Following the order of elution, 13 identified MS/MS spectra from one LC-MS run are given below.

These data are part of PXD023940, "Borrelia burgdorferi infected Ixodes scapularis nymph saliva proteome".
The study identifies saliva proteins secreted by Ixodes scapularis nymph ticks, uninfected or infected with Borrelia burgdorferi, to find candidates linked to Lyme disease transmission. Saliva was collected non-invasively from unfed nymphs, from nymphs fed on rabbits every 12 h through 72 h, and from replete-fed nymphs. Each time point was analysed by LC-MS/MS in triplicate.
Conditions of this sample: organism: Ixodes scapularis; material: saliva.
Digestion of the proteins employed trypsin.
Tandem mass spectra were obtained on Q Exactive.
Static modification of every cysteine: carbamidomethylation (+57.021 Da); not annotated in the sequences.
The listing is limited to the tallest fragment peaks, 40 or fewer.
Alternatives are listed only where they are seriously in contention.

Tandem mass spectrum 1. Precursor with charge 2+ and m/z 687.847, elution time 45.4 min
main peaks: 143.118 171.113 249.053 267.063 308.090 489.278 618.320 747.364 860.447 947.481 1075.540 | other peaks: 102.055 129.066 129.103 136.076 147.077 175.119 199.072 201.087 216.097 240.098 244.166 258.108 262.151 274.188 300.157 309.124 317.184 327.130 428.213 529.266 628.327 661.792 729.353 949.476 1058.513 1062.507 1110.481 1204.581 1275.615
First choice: VAEQSLEESQVR
Assignment confidence: secure
Competing matches: none
Chemical formula: C56H95N17O23
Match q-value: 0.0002
Fragment annotation: 102.055 [imm(E)]; 143.118 [a2]; 171.113 [b2]; 175.119 [y1]; 201.087 [AE internal]; 216.097 [QS internal]; 240.098 [EQ-H2O internal]; 258.108 [EQ internal]; 274.188 [y2]; 300.157 [b3]; 428.213 [b4]; 489.278 [y4]; 529.266 [y9-H2O(2+)]; 618.320 [y5]; 628.327 [b6]; 729.353 [y6-H2O]; 747.364 [y6]; 860.447 [y7]; 947.481 [y8]; 1058.513 [y9-NH3]; 1075.540 [y9]; 1204.581 [y10]; 1275.615 [y11]

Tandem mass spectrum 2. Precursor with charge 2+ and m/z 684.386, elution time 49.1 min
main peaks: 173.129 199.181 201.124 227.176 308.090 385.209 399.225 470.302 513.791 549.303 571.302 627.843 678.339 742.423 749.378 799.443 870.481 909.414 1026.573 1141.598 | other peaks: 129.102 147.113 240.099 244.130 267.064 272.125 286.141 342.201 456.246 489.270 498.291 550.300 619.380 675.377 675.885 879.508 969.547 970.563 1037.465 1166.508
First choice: LIDGVAGPRPGSTK
Assignment confidence: secure
Competing matches: none
Chemical formula: C59H102N18O19
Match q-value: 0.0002
Fragment annotation: 129.102 [y1-H2O]; 147.113 [y1]; 199.181 [a2]; 227.176 [b2]; 272.125 [DGV internal]; 286.141 [IDG internal]; 342.201 [b3]; 385.209 [IDGV internal]; 399.225 [b4]; 489.270 [y5]; 498.291 [b5]; 513.791 [y11(2+)]; 571.302 [y12(2+)]; 627.843 [y13(2+)]; 675.377 [precursor-H2O(2+)]; 675.885 [precursor-H2O(2+)+i]; 742.423 [y7]; 799.443 [y8]; 870.481 [y9]; 879.508 [b9]; 969.547 [y10]; 1026.573 [y11]; 1141.598 [y12]
Apparently also in the isolation window: SIEQCAESSSLR, 2+, precursor 683.82. Ions: 201.124 [b2]; 549.303 [y5]; 678.339 [y6]; 749.378 [y7]; 909.414 [y8]; 1037.465 [y9]; 1166.508 [y10]

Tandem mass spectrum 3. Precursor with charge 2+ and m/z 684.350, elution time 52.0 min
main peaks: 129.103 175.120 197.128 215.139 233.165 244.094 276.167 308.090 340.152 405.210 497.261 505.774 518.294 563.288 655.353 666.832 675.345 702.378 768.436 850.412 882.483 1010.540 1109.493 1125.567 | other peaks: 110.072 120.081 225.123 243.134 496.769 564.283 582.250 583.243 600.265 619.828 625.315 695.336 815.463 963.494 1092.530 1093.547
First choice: EIDQNLHIETR
Assignment confidence: secure
Competing matches: none
Chemical formula: C57H94N18O21
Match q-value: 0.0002
Fragment annotation: 110.072 [imm(H)]; 175.120 [y1]; 215.139 [a2]; 225.123 [b2-H2O]; 243.134 [b2]; 244.094 [DQ internal]; 276.167 [y2]; 340.152 [b3-H2O]; 405.210 [y3]; 496.769 [y8-H2O(2+)]; 497.261 [y8-NH3(2+)]; 505.774 [y8(2+)]; 518.294 [y4]; 563.288 [y9(2+)]; 582.250 [b5-H2O]; 583.243 [b5-NH3]; 600.265 [b5]; 619.828 [y10(2+)]; 655.353 [y5]; 675.345 [precursor-H2O(2+)]; 695.336 [b6-H2O]; 768.436 [y6]; 850.412 [b7]; 882.483 [y7]; 963.494 [b8]; 1010.540 [y8]; 1092.530 [b9]; 1125.567 [y9]

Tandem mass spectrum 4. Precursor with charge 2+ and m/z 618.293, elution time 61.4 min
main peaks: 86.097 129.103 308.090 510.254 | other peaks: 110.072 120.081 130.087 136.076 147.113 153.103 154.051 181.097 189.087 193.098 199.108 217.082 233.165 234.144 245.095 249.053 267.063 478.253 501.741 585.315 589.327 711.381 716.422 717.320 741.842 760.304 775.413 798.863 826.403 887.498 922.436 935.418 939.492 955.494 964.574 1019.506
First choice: SEPM[+15.9949]WSQNIK
Assignment confidence: secure
Competing matches: none
Chemical formula: C53H82N14O18S
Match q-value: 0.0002
Fragment annotation: 86.097 [imm(L/I)]; 129.103 [y1-H2O]; 130.087 [y1-NH3]; 147.113 [y1]; 189.087 [a2]; 217.082 [b2]; 478.253 [y8-CH4SO(2+)]; 501.741 [y8-NH3(2+)]; 510.254 [y8(2+)]; 589.327 [y5]; 760.304 [PM[+15.9949]WSQN internal]; 775.413 [y6]; 922.436 [y7]; 955.494 [y8-CH4SO]; 1019.506 [y8]

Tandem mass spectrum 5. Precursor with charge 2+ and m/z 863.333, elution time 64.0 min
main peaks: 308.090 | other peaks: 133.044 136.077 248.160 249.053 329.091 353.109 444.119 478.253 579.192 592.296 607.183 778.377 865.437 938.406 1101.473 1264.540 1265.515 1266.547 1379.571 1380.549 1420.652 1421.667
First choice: EGCDYYCWNTETK
Assignment confidence: secure
Competing matches: none
Chemical formula: C73H100N18O27S2
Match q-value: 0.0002
Fragment annotation: 133.044 [imm(C(cam))]; 136.077 [imm(Y)]; 248.160 [y2]; 329.091 [b3-H2O]; 444.119 [b4-H2O]; 478.253 [y4]; 592.296 [y5]; 607.183 [b5-H2O]; 778.377 [y6]; 938.406 [y7]; 1101.473 [y8]; 1264.540 [y9]; 1379.571 [y10]

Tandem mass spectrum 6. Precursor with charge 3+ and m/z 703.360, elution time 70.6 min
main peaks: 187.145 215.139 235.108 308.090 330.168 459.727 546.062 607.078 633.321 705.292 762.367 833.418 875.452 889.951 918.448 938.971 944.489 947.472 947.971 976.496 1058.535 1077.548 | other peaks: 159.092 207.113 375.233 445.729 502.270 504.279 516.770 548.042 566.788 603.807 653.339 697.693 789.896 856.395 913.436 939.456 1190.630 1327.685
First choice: TLDLSHNHITTLEEESLR
Assignment confidence: secure
Competing matches: none
Chemical formula: C89H146N26O33
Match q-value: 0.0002
Fragment annotation: 187.145 [a2]; 215.139 [b2]; 330.168 [b3]; 375.233 [y3]; 459.727 [b8(2+)]; 504.279 [y4]; 566.788 [b10(2+)]; 633.321 [y5]; 697.693 [precursor-NH3(3+)]; 762.367 [y6]; 789.896 [y13(2+)]; 833.418 [y14(2+)]; 875.452 [y7]; 889.951 [y15(2+)]; 918.448 [b8]; 938.971 [y16-NH3(2+)]; 947.472 [y16(2+)]; 947.971 [y16(2+)+i]; 976.496 [y8]; 1077.548 [y9]; 1190.630 [y10]; 1327.685 [y11]

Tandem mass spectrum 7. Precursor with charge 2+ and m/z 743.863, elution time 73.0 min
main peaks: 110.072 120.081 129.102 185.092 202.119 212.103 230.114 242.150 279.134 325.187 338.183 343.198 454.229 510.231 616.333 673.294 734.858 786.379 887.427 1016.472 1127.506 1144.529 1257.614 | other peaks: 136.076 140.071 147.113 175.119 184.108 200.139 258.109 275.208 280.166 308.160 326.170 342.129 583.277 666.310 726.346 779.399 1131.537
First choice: QTLQETLYGDYR
Assignment confidence: secure
Competing matches: none
Chemical formula: C65H99N17O23
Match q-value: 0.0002
Fragment annotation: 136.076 [imm(Y)]; 175.119 [y1]; 202.119 [a2]; 212.103 [b2-H2O]; 230.114 [b2]; 242.150 [LQ internal]; 258.109 [QE internal]; 325.187 [b3-H2O]; 326.170 [b3-NH3]; 338.183 [y2]; 343.198 [b3]; 454.229 [b4-NH3]; 510.231 [y4]; 583.277 [b5-NH3]; 673.294 [y5]; 734.858 [precursor-H2O(2+)]; 786.379 [y6]; 887.427 [y7]; 1016.472 [y8]; 1127.506 [y9-NH3]; 1131.537 [b10-H2O]; 1144.529 [y9]; 1257.614 [y10]

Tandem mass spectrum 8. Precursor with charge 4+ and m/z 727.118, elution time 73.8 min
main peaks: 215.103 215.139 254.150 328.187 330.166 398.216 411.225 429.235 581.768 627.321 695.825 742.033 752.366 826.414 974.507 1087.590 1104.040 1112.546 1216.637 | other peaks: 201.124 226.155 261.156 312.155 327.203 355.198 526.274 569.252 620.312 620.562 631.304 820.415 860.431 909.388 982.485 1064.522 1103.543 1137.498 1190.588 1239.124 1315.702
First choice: VDLTPGVPYSHTAHDVELFTVTQHNK
Assignment confidence: secure
Competing matches: none
Chemical formula: C130H197N35O41
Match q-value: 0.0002
Fragment annotation: 201.124 [TV internal]; 215.103 [b2]; 215.139 [LT internal]; 254.150 [PGV internal]; 261.156 [y2]; 312.155 [DLT-H2O internal]; 328.187 [b3]; 330.166 [DLT internal]; 355.198 [TPGV internal]; 398.216 [y3]; 411.225 [b4-H2O]; 429.235 [b4]; 526.274 [y4]; 627.321 [y5]; 742.033 [y19(3+)]; 826.414 [y22(3+)]; 974.507 [y8]; 982.485 [y17(2+)]; 1087.590 [y9]; 1103.543 [y19-H2O(2+)]; 1104.040 [y19-NH3(2+)]; 1112.546 [y19(2+)]; 1190.588 [b22(2+)]; 1216.637 [y10]; 1239.124 [y22(2+)]; 1315.702 [y11]

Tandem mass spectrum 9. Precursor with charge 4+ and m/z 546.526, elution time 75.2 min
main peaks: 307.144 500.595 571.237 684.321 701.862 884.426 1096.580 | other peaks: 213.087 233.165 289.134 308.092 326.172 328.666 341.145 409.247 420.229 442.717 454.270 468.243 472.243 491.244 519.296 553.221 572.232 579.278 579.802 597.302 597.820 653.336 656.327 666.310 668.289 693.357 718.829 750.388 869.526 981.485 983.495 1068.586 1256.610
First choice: DDKPDLPPFARPEADVLCK
Assignment confidence: probable
Competing matches: none
Chemical formula: C96H151N25O31S
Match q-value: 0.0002
Fragment annotation: 213.087 [PD internal]; 289.134 [y2-H2O]; 307.144 [y2]; 326.172 [PDL internal]; 341.145 [b3-H2O]; 420.229 [y3]; 454.270 [KPDL internal]; 468.243 [y12(3+)]; 500.595 [y13(3+)]; 519.296 [y4]; 553.221 [b5-H2O]; 571.237 [b5]; 579.802 [y10(2+)]; 653.336 [y11(2+)]; 656.327 [a6]; 666.310 [b6-H2O]; 684.321 [b6]; 701.862 [y12(2+)]; 750.388 [y13(2+)]

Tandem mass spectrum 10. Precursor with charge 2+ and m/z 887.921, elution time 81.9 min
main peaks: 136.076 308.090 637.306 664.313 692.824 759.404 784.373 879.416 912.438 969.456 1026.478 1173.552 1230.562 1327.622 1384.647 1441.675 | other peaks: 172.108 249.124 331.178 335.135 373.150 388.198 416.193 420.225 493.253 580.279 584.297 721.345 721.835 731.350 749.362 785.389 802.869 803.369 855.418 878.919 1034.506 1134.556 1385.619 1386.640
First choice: IGYGGPGFGGGAFGSGFNR
Assignment confidence: secure
Competing matches: none
Chemical formula: C81H111N23O23
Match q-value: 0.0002
Fragment annotation: 136.076 [imm(Y)]; 335.135 [GYGG internal]; 416.193 [PGFGG internal]; 493.253 [y4]; 580.279 [y5]; 637.306 [y6]; 664.313 [y14(2+)]; 692.824 [y15(2+)]; 721.345 [y16(2+)]; 731.350 [b8-H2O]; 749.362 [b8]; 784.373 [y7]; 802.869 [y17(2+)]; 803.369 [y17(2+)+i]; 855.418 [y8]; 878.919 [precursor-H2O(2+)]; 879.416 [precursor-NH3(2+)]; 912.438 [y9]; 969.456 [y10]; 1026.478 [y11]; 1173.552 [y12]; 1230.562 [y13]; 1327.622 [y14]; 1384.647 [y15]; 1441.675 [y16]

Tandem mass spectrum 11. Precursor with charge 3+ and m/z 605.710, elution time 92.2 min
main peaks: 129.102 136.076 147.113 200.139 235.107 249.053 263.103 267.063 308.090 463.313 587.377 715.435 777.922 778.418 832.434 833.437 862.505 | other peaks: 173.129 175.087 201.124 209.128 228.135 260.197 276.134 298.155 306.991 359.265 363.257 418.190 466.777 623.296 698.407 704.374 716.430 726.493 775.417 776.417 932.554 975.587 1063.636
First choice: NLKKGVLSIFQLDLVK
Assignment confidence: probable
Competing matches: none
Chemical formula: C85H147N21O22
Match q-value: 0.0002
Fragment annotation: 129.102 [y1-H2O]; 147.113 [y1]; 200.139 [a2]; 228.135 [b2]; 359.265 [y3]; 587.377 [y5]; 698.407 [y6-NH3]; 715.435 [y6]; 862.505 [y7]; 975.587 [y8]

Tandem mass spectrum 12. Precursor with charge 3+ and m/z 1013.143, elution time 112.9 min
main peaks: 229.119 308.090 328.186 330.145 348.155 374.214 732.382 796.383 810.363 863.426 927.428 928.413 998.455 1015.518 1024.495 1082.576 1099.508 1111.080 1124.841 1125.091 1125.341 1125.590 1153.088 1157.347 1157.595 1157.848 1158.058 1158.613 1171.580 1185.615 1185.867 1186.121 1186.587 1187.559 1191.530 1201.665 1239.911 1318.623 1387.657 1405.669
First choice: TLPSGPEENVFFSPYSVSTAMGM[+15.9949]AFAGAR
Assignment confidence: probable
Competing matches: none
Chemical formula: C135H201N33O43S2
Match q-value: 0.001
Fragment annotation: 330.145 [SPY-H2O internal]; 348.155 [SPY internal]; 374.214 [y4]; 732.382 [y8-CH4SO]; 796.383 [y8]; 863.426 [y9-CH4SO]; 927.428 [y9]; 998.455 [y10]; 1024.495 [b10]; 1099.508 [y11]; 1171.580 [b11]; 1318.623 [b12]; 1387.657 [b13-H2O]; 1405.669 [b13]

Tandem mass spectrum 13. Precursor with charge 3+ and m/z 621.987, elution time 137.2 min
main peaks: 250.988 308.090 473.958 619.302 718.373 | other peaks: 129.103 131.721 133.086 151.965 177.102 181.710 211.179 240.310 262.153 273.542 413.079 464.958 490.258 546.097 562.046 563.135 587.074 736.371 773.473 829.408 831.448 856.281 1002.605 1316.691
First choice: GFPVFDEVAALVEEVSR
Assignment confidence: probable
Competing matches: none
Chemical formula: C85H130N20O27
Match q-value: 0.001
Fragment annotation: 177.102 [a2]; 262.153 [y2]; 490.258 [y4]; 619.302 [y5]; 718.373 [y6]; 831.448 [y7]; 1316.691 [y12]